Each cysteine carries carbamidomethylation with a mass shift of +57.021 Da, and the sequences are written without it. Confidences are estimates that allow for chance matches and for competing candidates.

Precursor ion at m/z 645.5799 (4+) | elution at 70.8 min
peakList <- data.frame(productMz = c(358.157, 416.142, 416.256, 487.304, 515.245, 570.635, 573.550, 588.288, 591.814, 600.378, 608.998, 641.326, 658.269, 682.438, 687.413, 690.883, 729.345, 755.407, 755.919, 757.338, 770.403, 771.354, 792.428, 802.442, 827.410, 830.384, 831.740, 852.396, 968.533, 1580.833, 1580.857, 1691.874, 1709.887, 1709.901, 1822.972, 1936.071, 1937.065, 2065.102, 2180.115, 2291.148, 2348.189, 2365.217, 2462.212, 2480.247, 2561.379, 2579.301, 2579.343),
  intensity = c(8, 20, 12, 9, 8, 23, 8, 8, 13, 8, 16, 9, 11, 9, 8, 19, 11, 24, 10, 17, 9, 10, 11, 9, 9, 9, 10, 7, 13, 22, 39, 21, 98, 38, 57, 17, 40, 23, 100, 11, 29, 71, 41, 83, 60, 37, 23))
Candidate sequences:
* VDGQDELIEAEVVKDHDSLAGLAR (very strong, 99%)
Elemental formula: C109H179N31O41
Cleavages seen: 16 of 23
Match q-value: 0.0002
Matched peaks: 416.256 -> y4, 487.304 -> y5, 600.378 -> y6, 687.413 -> y7, 802.442 -> y8, 591.814 -> y11²⁺, 690.883 -> y13²⁺, 755.407 -> y14²⁺, 1580.833 -> y15, 1709.887 -> y16, 570.635 -> y16³⁺, 1822.972 -> y17, 1936.071 -> y18, 968.533 -> y18²⁺, 2065.102 -> y19, 2180.115 -> y20, 2365.217 -> y22, 2480.247 -> y23, 827.410 -> y23³⁺, 757.338 -> b7, 1691.874 -> y16-H2O, 2291.148 -> y21-NH3, 2348.189 -> y22-NH3, 2462.212 -> y23-H2O, 852.396 -> b8-H2O, 729.345 -> a7, 641.326 -> precursor-NH3⁴⁺, 2579.301 -> precursor, 416.142 -> internal DGQD

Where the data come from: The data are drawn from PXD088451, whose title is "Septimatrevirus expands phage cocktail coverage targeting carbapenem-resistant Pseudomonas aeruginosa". Proteins extracted in SDT buffer at 95°C, FASP digestion with trypsin, peptides extracted with formic acid/acetonitrile into PEG-preloaded vials; nanoLC (RSLC, 2-column, 108 min) DDA on timsTOF HT. The protein sample was treated with trypsin for digestion. Analysis was carried out on timsTOF HT.